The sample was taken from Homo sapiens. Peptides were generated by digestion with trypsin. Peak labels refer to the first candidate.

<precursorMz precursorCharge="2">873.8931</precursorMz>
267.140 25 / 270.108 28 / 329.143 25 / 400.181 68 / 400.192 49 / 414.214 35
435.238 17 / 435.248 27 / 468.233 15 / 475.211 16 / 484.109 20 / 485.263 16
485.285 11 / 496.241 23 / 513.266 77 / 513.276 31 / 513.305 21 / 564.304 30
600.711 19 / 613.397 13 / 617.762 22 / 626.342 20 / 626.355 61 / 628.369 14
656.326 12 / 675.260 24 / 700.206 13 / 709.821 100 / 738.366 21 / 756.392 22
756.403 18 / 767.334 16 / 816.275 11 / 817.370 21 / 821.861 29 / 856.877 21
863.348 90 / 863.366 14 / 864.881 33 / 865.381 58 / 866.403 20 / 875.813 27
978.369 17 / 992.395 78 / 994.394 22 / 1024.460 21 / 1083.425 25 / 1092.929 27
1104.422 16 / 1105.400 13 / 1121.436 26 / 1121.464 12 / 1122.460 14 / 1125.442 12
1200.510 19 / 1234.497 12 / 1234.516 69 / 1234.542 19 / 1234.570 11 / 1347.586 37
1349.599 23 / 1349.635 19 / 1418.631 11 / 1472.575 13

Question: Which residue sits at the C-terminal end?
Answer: Lysine (K).

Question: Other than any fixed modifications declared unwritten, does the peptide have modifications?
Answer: Yes (phosphorylation on Y9 and carbamidomethylation on C12).

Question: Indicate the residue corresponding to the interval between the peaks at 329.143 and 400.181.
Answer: The peaks are 71.038 apart, matching alanine (A) with residue mass 71.037.

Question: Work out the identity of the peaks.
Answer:
* 709.821 = y11++
* 863.348 = y6
* 992.395 = y7
* 513.266 = b5
* 1234.516 = y9
* 400.181 = b4
* 626.355 = b6
* 865.381 = precursor-NH3++
* 1347.586 = y10
* 864.881 = precursor-H2O++
* 1121.436 = y8
* 329.143 = b3
* 496.241 = b5-NH3
* 617.762 = y9++
* 738.366 = b7-NH3
* 435.238 = y3
* 767.334 = y12++
* 485.263 = ILEE internal
* 1472.575 = b12
* 1418.631 = y11

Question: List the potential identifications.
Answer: NVDAILEEY(ph)ANC(cam)KK [0.99]

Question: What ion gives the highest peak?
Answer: Peak at m/z 709.821, assigned y11++: the last 11 residues (AILEEYANCKK), charge 2+.